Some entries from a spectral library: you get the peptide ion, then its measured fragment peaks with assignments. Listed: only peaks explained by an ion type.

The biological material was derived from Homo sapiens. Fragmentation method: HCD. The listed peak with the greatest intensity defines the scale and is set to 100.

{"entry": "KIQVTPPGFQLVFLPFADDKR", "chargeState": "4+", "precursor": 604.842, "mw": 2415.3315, "msms": [[101.071, 15, "imm Q"], [120.081, 100, "imm F"], [175.119, 11, "y1"], [183.149, 14, "int. LP-CO"], [185.165, 10, "int. LV-CO"], [201.123, 8, "int. VT"], [211.145, 16, "int. LP"], [213.160, 13, "int. LV"], [219.148, 5, "int. VF-CO"], [225.160, 4, "b2-NH3"], [233.164, 11, "int. FL-CO"], [242.149, 5, "int. IQ"], [247.143, 14, "int. VF"], [261.160, 4, "int. FL"], [276.132, 3, "int. FQ"], [285.681, 3, "b5^2"], [303.213, 27, "y2"], [329.180, 3, "int. QVT"], [333.155, 4, "int. GFQ"], [341.216, 4, "int. IQV"], [360.226, 6, "int. LVF"], [418.240, 5, "y3"], [424.716, 49, "y7^2"], [469.314, 4, "b4"], [481.258, 16, "y8^2"], [527.259, 11, "int. PPGFQ"], [542.361, 4, "a5"], [552.349, 11, "b5-H2O"], [554.794, 4, "y9^2"], [570.359, 33, "b5"], [667.404, 4, "b6"], [716.382, 4, "y12-NH3^2"], [751.366, 12, "y6"], [821.489, 40, "b8"], [848.423, 98, "y7"], [875.471, 5, "y15^2"], [923.988, 5, "y16^2"], [961.502, 10, "y8"], [968.545, 13, "b9"], [1096.605, 5, "b10"], [1108.573, 19, "y9"], [1207.639, 5, "y10"]]}
Estimated probability: 99%

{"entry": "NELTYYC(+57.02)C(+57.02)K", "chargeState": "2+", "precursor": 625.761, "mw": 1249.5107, "msms": [[129.102, 12, "y1-H2O"], [130.086, 7, "y1-NH3"], [133.043, 17, "imm C(cam)"], [136.075, 27, "imm Y"], [147.112, 12, "y1"], [187.144, 3, "int. LT-CO"], [197.128, 3, "int. LT-H2O"], [215.138, 16, "int. LT"], [216.097, 100, "a2"], [226.081, 46, "b2-H2O"], [227.065, 7, "b2-NH3"], [237.123, 11, "int. TY-CO"], [244.092, 98, "b2"], [265.117, 9, "int. TY"], [289.131, 7, "y2-H2O"], [290.115, 3, "y2-NH3"], [296.104, 4, "int. YC(+57.02)-CO"], [299.137, 7, "int. YY-CO"], [307.142, 56, "y2"], [321.067, 10, "int. C(+57.02)C(+57.02)"], [324.100, 4, "int. YC(+57.02)"], [327.132, 3, "int. YY"], [339.165, 8, "b3-H2O"], [340.148, 11, "b3-NH3"], [357.175, 39, "b3"], [428.179, 2, "int. TYY"], [440.213, 8, "b4-H2O"], [441.197, 4, "b4-NH3"], [449.162, 7, "y3-H2O"], [450.147, 3, "y3-NH3"], [467.172, 74, "y3"], [484.128, 7, "int. YC(+57.02)C(+57.02)"], [487.161, 7, "int. YYC(+57.02)"], [630.236, 65, "y4"], [793.300, 53, "y5"], [894.344, 81, "y6"], [1007.426, 44, "y7"]]}
Estimated probability: 99%

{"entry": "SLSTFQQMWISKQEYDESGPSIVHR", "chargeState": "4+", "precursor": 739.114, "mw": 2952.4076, "msms": [[101.072, 4, "imm Q"], [102.056, 2, "imm E"], [104.053, 1, "imm M"], [110.072, 1, "imm H"], [120.081, 14, "imm F"], [136.076, 5, "imm Y"], [159.092, 8, "imm W"], [161.093, 2, "int. ST-CO"], [171.077, 3, "int. ST-H2O"], [173.129, 100, "a2"], [175.120, 9, "y1"], [185.092, 1, "int. PS"], [189.088, 4, "int. ST"], [201.124, 30, "b2"], [216.135, 3, "int. SK"], [221.129, 3, "int. TF-CO"], [240.098, 2, "int. QE-H2O"], [245.078, 2, "int. DE"], [249.124, 1, "int. TF"], [257.125, 4, "int. QQ"], [258.109, 1, "int. QE"], [270.146, 3, "b3-H2O"], [276.135, 7, "int. FQ"], [279.099, 1, "int. YD"], [288.158, 4, "b3"], [312.179, 7, "y2"], [354.712, 13, "y6^2"], [371.193, 4, "b4-H2O"], [383.223, 8, "y7^2"], [404.194, 3, "int. FQQ"], [411.248, 10, "y3"], [426.739, 5, "y8^2"], [473.239, 2, "int. SKQE"], [482.256, 2, "y9-H2O^2"], [491.259, 2, "y9^2"], [524.331, 4, "y4"], [548.774, 1, "y10^2"], [611.365, 5, "y5"], [630.303, 2, "y11^2"], [708.417, 14, "y6"], [750.348, 1, "y13-NH3^2"], [765.440, 12, "y7"], [774.383, 1, "b7-H2O"], [822.909, 2, "y14^2"], [852.472, 10, "y8"], [855.749, 2, "y21^3"], [866.421, 7, "y15^2"], [918.444, 4, "y23^3"], [922.962, 6, "y16^2"], [981.516, 5, "y9"], [1016.006, 8, "y17^2"], [1081.524, 6, "y18^2"], [1096.541, 6, "y10"], [1137.046, 3, "y19-NH3^2"], [1145.549, 4, "y19^2"], [1201.073, 2, "y20-NH3^2"], [1259.603, 4, "y11"], [1388.647, 2, "y12"]]}
Estimated probability: 99%